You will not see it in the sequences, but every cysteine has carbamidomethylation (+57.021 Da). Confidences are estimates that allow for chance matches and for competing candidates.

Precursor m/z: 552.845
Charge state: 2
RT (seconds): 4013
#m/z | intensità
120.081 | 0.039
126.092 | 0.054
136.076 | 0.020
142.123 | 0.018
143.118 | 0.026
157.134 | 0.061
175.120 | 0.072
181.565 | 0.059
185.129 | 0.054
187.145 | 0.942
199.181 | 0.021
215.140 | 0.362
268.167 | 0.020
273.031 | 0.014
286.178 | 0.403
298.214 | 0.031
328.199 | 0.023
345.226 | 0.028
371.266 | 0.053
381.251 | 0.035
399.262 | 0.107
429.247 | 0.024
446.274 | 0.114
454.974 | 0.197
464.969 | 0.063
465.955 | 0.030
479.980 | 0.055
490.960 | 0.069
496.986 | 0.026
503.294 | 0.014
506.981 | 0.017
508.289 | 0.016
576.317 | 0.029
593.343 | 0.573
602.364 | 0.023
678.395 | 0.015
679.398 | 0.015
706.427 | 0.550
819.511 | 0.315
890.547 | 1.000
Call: TIALIFTK(ac)R
P(correct): 99%
Alternative assignments: -
PTMs: acetylation on K8
Formula: C52H89N13O13
Matched intensity: 88%
Bonds covered: 7 of 8
Protein match: Ornithine carbamoyltransferase (ARG3, P05150)
Taxon: Saccharomyces cerevisiae
Measured neutral mass: 1103.675 Da
Peak annotations:
* 120.081 = F immonium
* 126.092 = K(ac)-17 immonium
* 143.118 = K(ac) immonium
* 157.134 = internal IA-28
* 175.120 = y1
* 185.129 = internal IA
* 187.145 = a2
* 215.140 = b2
* 268.167 = b3-18
* 286.178 = b3
* 298.214 = internal IAL
* 328.199 = y2-17
* 345.226 = y2
* 371.266 = a4
* 381.251 = b4-18
* 399.262 = b4
* 429.247 = y3-17
* 446.274 = y3
* 576.317 = y4-17
* 593.343 = y4
* 706.427 = y5
* 819.511 = y6
* 890.547 = y7

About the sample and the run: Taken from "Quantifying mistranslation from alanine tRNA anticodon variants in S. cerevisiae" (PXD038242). The sample was taken from Saccharomyces cerevisiae. Recorded for this sample: material: cells; medium: medium lacking leucine and uracil. Protease used: trypsin. Fragmentation was carried out by HCD, with Orbitrap Eclipse as the instrument.